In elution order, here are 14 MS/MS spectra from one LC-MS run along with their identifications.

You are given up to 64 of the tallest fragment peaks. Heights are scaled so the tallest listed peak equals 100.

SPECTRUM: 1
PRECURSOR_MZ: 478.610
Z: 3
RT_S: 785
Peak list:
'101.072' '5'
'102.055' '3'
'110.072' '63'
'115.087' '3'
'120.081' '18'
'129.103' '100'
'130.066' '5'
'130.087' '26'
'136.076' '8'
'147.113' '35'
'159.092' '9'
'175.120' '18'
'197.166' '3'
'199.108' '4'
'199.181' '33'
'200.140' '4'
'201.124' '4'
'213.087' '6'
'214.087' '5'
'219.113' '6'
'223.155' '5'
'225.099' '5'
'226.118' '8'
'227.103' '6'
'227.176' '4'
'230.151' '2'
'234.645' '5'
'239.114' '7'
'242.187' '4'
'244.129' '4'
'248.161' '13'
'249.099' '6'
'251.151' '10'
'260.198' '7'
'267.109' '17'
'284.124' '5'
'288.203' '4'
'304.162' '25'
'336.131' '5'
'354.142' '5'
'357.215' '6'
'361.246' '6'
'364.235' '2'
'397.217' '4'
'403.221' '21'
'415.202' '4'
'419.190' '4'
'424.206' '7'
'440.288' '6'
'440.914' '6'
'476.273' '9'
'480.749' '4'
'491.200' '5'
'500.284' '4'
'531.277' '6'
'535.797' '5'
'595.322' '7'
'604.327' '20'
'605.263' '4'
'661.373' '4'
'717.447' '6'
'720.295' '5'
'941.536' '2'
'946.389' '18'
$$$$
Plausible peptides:
- LLHESHLKDLTK | confident, 99%
Modifications: none
Intensity explained: 57%
Bonds covered: 9 of 11
Stretches of unproven order: S5-H6, L7-K8
Peak identities: y1-18 (129.103), Imm-H (110.072), y1 (147.113), a2 (199.181), y1-17 (130.087), y10^3 (403.221), y10^2 (604.327), y2 (248.161), y4 (476.273), y10-18^2 (595.322), y3 (361.246), int(LKD) (357.215), y6 (717.447), y11^3 (440.914), int(HES) (354.142), int(HES-18) (336.131), y9^2 (535.797), int(HESH) (491.200), b2 (227.176), Imm-E (102.055), y8 (941.536), y2-18 (230.151), b3 (364.235)

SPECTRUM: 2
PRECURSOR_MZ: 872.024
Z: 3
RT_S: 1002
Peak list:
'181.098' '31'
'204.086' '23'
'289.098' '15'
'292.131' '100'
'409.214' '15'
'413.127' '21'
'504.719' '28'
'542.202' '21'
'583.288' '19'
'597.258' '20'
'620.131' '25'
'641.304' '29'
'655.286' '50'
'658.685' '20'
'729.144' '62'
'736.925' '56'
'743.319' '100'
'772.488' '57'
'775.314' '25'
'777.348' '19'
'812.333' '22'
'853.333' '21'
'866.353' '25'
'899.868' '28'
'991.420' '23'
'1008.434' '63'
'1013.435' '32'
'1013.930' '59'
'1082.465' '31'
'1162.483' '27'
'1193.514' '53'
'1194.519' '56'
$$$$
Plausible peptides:
- YQC(cam)HDIDEC(cam)SLGQHQC(cam)SSYAR | probable, 90%
Modifications: carbamidomethylation on C3, carbamidomethylation on C9 and carbamidomethylation on C16
Intensity explained: 55%
Bonds covered: 8 of 20
Stretches of unproven order: Y1-Q2, C3-H4, D5-E8, C9-L11, G12-Q13, H14-Q15, Y19-R21
Peak identities: y6 (743.319), b2 (292.131), y8 (1008.434), y17^2 isotope (1013.930), y10 isotope (1194.519), y10 (1193.514), y17^2 (1013.435), y8^2 (504.719), prec-17^3 (866.353), y8-17 (991.420), int(C(cam)HD) (413.127), y10^2 (597.258), y13^2 (777.348), y5 (583.288), y3 (409.214), int(QC(cam)) (289.098)

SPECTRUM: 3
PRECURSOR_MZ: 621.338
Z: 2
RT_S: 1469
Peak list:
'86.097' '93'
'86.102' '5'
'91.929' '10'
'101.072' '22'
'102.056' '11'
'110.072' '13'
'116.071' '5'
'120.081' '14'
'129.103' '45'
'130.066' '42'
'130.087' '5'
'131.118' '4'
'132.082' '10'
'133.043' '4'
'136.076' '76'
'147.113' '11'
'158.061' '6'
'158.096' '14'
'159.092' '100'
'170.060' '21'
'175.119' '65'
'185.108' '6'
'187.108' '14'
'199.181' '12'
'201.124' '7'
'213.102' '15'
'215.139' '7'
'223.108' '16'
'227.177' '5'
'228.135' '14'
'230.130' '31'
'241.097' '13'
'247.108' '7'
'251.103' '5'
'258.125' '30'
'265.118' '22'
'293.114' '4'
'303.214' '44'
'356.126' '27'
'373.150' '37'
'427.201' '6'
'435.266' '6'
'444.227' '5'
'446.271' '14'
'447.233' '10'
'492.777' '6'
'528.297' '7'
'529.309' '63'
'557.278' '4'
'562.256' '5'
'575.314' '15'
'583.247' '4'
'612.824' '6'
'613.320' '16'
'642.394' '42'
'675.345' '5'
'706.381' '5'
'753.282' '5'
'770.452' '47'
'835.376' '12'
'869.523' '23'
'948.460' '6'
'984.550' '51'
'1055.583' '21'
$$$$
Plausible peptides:
- WADVQLPEKR | confident, 99%
Modifications: none
Intensity explained: 57%
Bonds covered: 8 of 9
Stretches of unproven order: P7-E8
Peak identities: Imm-W (159.092), Imm-L/I (86.097), y1 (175.119), y4 (529.309), y8 (984.550), y6 (770.452), y2 (303.214), y5 (642.394), b3 (373.150), a2 (230.130), b2 (258.125), y7 (869.523), Imm-Q (101.072), y9 (1055.583), int(VQ) (228.135), Imm-E (102.056), y9^2 (528.297), y8^2 (492.777), prec-17^2 (612.824), y7^2 (435.266), b5-17 (583.247)

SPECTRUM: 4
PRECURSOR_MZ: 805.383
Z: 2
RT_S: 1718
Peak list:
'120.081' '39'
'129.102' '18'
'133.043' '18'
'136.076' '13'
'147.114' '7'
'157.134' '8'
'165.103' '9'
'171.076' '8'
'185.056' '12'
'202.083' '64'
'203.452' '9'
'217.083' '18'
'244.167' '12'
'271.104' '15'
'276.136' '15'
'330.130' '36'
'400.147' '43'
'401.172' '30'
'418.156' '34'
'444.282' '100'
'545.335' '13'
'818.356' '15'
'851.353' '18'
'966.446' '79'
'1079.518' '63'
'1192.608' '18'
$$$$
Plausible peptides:
- SNSEIIC(cam)C(cam)TTPSLK | confident, 99%
Modifications: carbamidomethylation on C7 and carbamidomethylation on C8
Intensity explained: 71%
Bonds covered: 7 of 13
Stretches of unproven order: S1-N2, S3-E4, C7-T9, P11-L13
Peak identities: y4 (444.282), y8 (966.446), b2 (202.083), y9 (1079.518), b4-18 (400.147), b4 (418.156), Imm-C(cam) (133.043), y1-18 (129.102), int(SE) (217.083), y10 (1192.608), b3-18 (271.104), y5 (545.335), b2-17 (185.056), y1 (147.114)

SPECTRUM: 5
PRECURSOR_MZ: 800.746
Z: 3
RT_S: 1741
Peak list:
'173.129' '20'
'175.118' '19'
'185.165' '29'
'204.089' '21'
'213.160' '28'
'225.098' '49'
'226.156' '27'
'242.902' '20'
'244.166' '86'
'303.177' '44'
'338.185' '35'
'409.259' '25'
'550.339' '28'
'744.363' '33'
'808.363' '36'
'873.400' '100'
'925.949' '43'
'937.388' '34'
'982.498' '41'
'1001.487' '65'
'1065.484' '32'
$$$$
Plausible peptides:
- LVSHLTSQLNELKEQM(ox)TEQR | probable, 90%
Modifications: oxidation on M16
Intensity explained: 68%
Bonds covered: 8 of 19
Stretches of unproven order: L1-V2, S3-H4, T6-L12, Q15-E18
Peak identities: y7-64 (873.400), int(SH) (225.098), y2 (303.177), y15^2 (925.949), y16^2 (982.498), y6 (808.363), int(SHL) (338.185), y7 (937.388), y6-64 (744.363), y8 (1065.484), a2 (185.165), b2 (213.160), b5 (550.339), y1 (175.118)

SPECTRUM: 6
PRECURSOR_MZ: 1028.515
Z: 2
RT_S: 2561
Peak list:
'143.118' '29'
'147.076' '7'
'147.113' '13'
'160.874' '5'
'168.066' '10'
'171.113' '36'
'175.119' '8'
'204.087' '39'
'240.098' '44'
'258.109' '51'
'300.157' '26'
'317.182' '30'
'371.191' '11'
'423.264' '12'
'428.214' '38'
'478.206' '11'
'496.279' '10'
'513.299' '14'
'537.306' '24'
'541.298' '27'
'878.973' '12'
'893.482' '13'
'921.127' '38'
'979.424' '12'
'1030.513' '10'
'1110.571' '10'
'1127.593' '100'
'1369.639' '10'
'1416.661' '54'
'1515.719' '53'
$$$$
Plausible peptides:
- GLEQIVC(cam)EPHNEINYLK | confident, 99%
Modifications: carbamidomethylation on C7
Intensity explained: 73%
Bonds covered: 10 of 16
Stretches of unproven order: G1-L2, C7-E8, P9-H10, N11-I13, Y15-L16
Peak identities: y9 (1127.593), y11 (1416.661), y12 (1515.719), int(EQ) (258.109), int(EQ-18) (240.098), b4 (428.214), b2 (171.113), a2 (143.118), b5 (541.298), b3 (300.157), y4 (537.306), y7 (893.482), y1 (147.113), y3 (423.264), int(EPHN) (478.206), int(LEQ) (371.191), y9-17 (1110.571)

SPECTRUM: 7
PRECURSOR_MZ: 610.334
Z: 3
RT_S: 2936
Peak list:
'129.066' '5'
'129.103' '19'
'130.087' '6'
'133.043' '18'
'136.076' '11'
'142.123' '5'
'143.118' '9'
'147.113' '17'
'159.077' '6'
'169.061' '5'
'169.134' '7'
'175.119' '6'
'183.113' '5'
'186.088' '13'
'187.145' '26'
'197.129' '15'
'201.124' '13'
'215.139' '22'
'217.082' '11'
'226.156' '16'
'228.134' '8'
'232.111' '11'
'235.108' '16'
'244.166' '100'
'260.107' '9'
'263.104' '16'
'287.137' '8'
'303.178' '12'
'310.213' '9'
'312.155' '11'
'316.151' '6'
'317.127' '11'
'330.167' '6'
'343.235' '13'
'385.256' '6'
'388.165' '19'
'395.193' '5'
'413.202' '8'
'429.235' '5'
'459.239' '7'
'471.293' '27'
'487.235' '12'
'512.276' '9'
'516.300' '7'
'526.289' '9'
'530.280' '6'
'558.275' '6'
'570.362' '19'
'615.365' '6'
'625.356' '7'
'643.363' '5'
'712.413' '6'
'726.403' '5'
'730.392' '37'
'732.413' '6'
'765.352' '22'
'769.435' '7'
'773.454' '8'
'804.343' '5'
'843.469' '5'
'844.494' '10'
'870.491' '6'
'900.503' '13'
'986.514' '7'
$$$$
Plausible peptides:
- LTLSEVTGQGLC(cam)VGAVPK | confident, 99%
Modifications: carbamidomethylation on C12
Intensity explained: 70%
Bonds covered: 10 of 17
Stretches of unproven order: L1-T2, L3-V6, T7-Q9, G14-A15
Peak identities: y2 (244.166), y7 (730.392), y5 (471.293), a2 (187.145), b2 (215.139), y1-18 (129.103), y6 (570.362), int(C(cam)VGA) (388.165), Imm-C(cam) (133.043), y1 (147.113), y2-18 (226.156), b2-18 (197.129), int(GQ) (186.088), y9 (900.503), int(LS) (201.124), y3 (343.235), int(C(cam)V-28) (232.111), int(SE) (217.082), int(C(cam)VG) (317.127), int(LSE-18) (312.155), b5-18 (526.289), int(C(cam)V) (260.107), b3-18 (310.213), int(VGA) (228.134), int(TGQ) (287.137), b10 (986.514), b6-18 (625.356), int(SEV) (316.151), y1-17 (130.087), int(TG) (159.077), int(LSE) (330.167), int(LS-18) (183.113), int(LSEV) (429.235), b6 (643.363), b7-18 (726.403), y8 (843.469), int(GA) (129.066)

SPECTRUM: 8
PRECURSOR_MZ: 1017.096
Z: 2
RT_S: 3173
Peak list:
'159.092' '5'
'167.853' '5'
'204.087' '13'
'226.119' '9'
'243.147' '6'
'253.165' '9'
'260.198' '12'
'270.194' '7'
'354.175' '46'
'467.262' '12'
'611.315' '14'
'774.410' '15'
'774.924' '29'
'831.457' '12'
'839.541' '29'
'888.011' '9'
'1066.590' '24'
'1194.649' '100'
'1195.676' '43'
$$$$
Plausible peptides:
- LRPEDITQIQPQQLLLK | probable, 90%
Modifications: none
Intensity explained: 69%
Bonds covered: 6 of 16
Stretches of unproven order: L1-R2, P3-D5, I6-I9, P11-Q13, L16-K17
Peak identities: b10 (1194.649), int(QPQ) (354.175), y7 (839.541), b9 (1066.590), b13^2 (774.410), b5 (611.315), int(QIQP) (467.262), y2 (260.198), b2-17 (253.165), int(QP) (226.119), b2 (270.194)

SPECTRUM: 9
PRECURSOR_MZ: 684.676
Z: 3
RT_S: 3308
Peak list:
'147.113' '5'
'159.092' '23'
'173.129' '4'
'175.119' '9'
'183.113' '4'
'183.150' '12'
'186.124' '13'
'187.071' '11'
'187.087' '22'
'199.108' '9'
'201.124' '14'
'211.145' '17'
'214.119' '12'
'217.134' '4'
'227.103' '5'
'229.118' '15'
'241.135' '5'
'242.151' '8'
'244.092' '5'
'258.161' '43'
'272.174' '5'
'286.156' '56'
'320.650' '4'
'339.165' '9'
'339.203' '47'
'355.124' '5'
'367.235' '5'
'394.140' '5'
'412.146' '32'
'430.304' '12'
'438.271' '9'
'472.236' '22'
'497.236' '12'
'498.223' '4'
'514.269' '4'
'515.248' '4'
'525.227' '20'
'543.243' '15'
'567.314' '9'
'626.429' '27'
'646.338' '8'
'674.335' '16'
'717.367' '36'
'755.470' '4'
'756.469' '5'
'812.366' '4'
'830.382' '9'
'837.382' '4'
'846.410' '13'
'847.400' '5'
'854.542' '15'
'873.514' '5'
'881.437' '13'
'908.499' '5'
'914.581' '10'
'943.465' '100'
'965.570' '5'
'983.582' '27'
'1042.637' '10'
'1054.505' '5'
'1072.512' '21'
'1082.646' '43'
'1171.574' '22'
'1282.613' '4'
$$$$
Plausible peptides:
- EGEGGLPLQVEPEWRNEL | probable, 90%
Modifications: none
Intensity explained: 45%
Bonds covered: 7 of 17
Stretches of unproven order: E1-G2, E3-L6, P7-Q9, W14-L18
Peak identities: y7 (943.465), int(PLQ) (339.203), y5 (717.367), b5-18 (412.146), Imm-W (159.092), y7^2 (472.236), y9 (1171.574), y8 (1072.512), b6-18 (525.227), b6 (543.243), b9 (881.437), y6 (846.410), b2 (187.071), int(PLQV) (438.271), int(PLQVE) (567.314), int(GEG) (244.092), b4-18 (355.124), y8-18 (1054.505), a6 (515.248), int(PEWRNE) (812.366), y10-17 (1282.613)

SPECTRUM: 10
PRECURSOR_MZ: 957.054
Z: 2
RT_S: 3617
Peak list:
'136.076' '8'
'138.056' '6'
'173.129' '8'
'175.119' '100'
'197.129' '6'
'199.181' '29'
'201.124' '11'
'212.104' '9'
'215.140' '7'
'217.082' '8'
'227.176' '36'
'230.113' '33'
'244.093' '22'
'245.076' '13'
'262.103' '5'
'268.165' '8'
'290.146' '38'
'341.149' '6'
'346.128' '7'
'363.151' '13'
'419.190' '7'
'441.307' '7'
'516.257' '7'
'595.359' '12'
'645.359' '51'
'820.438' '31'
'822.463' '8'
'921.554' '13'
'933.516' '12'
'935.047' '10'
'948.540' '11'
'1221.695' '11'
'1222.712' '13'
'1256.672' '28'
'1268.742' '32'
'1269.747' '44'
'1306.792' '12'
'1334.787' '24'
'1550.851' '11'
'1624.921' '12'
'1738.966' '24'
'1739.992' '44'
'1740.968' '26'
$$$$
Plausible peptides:
- IILTAQPFRLDLLEDR | probable, 90%
Modifications: none
Intensity explained: 54%
Bonds covered: 6 of 15
Stretches of unproven order: L3-T4, A5-D11
Peak identities: y1 (175.119), y5 (645.359), b11 isotope (1269.747), y2 (290.146), b2 (227.176), b11 (1268.742), a2 (199.181), y10-17 (1256.672), b15 (1738.966), int(ED) (245.076), prec-17^2 (948.540), int(ED-28) (217.082), y3 (419.190), int(LT) (215.140), b4 (441.307), int(LT-18) (197.129)

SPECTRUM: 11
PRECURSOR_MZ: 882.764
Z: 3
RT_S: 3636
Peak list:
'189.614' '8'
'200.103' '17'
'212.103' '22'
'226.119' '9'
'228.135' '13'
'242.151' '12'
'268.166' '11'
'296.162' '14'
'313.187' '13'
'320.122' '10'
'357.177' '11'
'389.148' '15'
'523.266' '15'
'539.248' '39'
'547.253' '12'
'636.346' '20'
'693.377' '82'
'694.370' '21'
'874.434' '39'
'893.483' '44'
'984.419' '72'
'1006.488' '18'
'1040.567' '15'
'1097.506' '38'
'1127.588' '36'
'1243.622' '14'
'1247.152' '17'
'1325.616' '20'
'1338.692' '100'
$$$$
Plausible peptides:
- SSYGGIQMEQVQPNSFSLGIFNSR | probable, 90%
Modifications: none
Intensity explained: 53%
Bonds covered: 7 of 23
Stretches of unproven order: S1-Q12, P13-N14, S17-L18, F21-R24
Peak identities: y12 (1338.692), y6 (693.377), y8 (893.483), y10 (1127.588), int(PN) (212.103), y5 (636.346), y9 (1040.567), y4 (523.266), int(QV) (228.135), b6-18 (547.253), int(IQ) (242.151), int(EQV) (357.177), b3-18 (320.122), int(QP) (226.119)

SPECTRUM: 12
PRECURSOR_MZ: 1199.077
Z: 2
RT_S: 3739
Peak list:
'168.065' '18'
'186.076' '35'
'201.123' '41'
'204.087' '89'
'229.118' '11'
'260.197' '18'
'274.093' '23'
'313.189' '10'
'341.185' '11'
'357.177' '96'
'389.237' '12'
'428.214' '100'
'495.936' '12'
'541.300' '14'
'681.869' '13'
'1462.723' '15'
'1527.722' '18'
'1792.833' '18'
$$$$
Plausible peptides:
- DLQAIC(cam)GLSC(cam)DELSSM(ox)VLELK | probable, 90%
Modifications: carbamidomethylation on C6, carbamidomethylation on C10 and oxidation on M16
Intensity explained: 54%
Bonds covered: 6 of 20
Stretches of unproven order: D1-L2, C6-L18, L20-K21
Peak identities: b4 (428.214), b3 (357.177), a2 (201.123), y2 (260.197), b5 (541.300), y3 (389.237), b2 (229.118), int(LQA) (313.189)

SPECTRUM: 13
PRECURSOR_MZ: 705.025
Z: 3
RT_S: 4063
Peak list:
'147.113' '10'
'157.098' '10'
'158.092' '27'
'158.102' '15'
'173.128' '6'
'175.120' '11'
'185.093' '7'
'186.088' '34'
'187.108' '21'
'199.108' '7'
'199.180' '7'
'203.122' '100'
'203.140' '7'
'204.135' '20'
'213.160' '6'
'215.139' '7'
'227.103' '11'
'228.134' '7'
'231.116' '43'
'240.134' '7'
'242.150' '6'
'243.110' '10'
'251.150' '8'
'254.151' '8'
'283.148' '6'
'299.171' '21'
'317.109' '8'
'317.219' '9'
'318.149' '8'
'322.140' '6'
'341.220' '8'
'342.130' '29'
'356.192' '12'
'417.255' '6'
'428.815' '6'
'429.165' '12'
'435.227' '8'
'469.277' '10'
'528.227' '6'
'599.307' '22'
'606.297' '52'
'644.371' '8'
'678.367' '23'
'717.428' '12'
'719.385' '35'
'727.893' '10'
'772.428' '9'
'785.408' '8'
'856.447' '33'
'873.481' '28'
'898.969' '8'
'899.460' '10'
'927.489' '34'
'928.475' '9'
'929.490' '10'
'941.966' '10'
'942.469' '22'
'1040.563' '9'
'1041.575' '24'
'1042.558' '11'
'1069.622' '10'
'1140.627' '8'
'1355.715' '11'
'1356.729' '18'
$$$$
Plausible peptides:
- MVSPEDVSEVLAHIGTC(cam)LR | confident, 99%
Modifications: carbamidomethylation on C17
Intensity explained: 58%
Bonds covered: 11 of 18
Stretches of unproven order: M1-V2, P4-E5, S8-V10, G15-L18
Peak identities: a2 (203.122), y5 (606.297), b2 (231.116), y6 (719.385), y8 (927.489), y7 (856.447), int(PED) (342.130), y1-17 (158.092), y12^2 (678.367), y16^3 (599.307), int(VS) (187.108), y12 isotope (1356.729), int(SPED) (429.165), y12 (1355.715), int(PE) (227.103), y1 (175.120), y13^2 (727.893), int(SP-28) (157.098), y17^2 (941.966), y9 (1040.563), b3 (318.149), y14^2 (785.408), int(HI) (251.150), int(PE-28) (199.108), int(SP) (185.093), int(PEDVS) (528.227), int(VL) (213.160)

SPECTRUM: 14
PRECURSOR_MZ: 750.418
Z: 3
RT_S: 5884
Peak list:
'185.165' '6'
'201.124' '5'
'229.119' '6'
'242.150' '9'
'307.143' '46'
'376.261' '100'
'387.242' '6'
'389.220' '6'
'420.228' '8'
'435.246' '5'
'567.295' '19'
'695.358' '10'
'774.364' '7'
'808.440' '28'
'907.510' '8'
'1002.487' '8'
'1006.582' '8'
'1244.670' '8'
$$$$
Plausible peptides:
- IKPLGFTEEVEVVLQFIC(cam)K | probable, 90%
Modifications: carbamidomethylation on C18
Intensity explained: 54%
Bonds covered: 7 of 18
Stretches of unproven order: I1-E11, C18-K19
Peak identities: y2 (307.143), y6 (808.440), y4 (567.295), y5 (695.358), int(LQ) (242.150), y7 (907.510), y8 (1006.582), y3 (420.228), int(EV) (229.119), int(LQF) (389.220), int(EV-28) (201.124), b8-17^2 (435.246)

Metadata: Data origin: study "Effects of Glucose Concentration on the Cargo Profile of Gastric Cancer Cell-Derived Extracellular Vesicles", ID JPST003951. The material is from Mus musculus. The study asks how glucose availability shapes the cargo of extracellular vesicles released by gastric cancer cells. GAN-KP mouse gastric cancer cells were cultured in normal glucose, high glucose or long-term high glucose (a model of chronic diabetes), and EVs from the conditioned media were profiled by proteomics and transcriptomics. Sample details: strain: GAN-KP gastric cancer cells; material: extracellular vesicles from conditioned medium. Enzymatic digestion was performed using trypsin. Spectrometer: Q Exactive.